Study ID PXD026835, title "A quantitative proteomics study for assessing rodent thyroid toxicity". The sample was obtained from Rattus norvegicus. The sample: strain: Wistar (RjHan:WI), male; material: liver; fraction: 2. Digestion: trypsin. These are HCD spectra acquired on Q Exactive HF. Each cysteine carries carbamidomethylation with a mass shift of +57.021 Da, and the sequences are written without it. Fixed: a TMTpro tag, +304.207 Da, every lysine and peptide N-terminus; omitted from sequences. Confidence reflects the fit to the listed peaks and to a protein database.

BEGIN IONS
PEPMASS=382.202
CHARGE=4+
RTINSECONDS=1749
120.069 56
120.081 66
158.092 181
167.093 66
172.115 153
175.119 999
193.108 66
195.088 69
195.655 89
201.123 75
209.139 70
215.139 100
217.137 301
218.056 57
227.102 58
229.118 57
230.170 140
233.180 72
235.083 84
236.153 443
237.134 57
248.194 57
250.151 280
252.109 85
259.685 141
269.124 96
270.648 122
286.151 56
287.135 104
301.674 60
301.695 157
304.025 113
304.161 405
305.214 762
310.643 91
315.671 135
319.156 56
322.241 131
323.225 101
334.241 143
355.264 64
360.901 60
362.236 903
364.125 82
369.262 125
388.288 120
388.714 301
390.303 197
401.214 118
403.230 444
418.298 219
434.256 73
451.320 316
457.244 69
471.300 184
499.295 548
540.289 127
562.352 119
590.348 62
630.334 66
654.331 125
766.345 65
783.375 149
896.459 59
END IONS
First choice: GHMLENHVER
Confidence: confident, 99%
Not ruled out: none close
Formula: C58[13C]7H105N19[15N]2O19S
Monoisotopic mass: 1524.7792 Da
Explained intensity: 57%
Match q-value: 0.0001
Protein match: Inter-alpha-trypsin inhibitor heavy chain H1 (Itih1, B2RYM3)
Species: Rattus norvegicus
Measured neutral mass: 1524.779 Da
Order taken from the database: none
Ion assignments:
y1-NH3	158.092
y1	175.119
internal VE-CO	201.123
internal HV-CO	209.139
internal VE	229.118
internal HV	237.134
b2 2+	250.151
internal NH	252.109
y4 2+	270.648
y2-H2O	286.151
y2-NH3	287.135
y2	304.161
tag ion	305.214
b3 2+	315.671
y5-NH3 2+	319.156
a1	334.241
b1	362.236
y3	403.230
a2	471.300
b2	499.295
y4	540.289
b3	630.334
y5	654.331
y6-NH3	766.345
y6	783.375
y7	896.459